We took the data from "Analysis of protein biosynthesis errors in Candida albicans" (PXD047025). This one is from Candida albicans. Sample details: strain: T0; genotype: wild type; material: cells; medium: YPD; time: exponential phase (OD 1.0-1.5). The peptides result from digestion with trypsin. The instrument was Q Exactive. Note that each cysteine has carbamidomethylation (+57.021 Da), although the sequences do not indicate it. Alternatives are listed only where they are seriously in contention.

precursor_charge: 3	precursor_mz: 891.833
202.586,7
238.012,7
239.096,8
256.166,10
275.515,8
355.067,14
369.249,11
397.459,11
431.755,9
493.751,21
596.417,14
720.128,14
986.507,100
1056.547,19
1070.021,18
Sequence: IAAILLEPIQGEAGIVVPPEDYLPR
Assignment confidence: 60%
Also possible: other (prob. 40%)
Interpreted peaks: 256.166 (b3), 369.249 (b4), 493.751 (y8^2+), 986.507 (y8)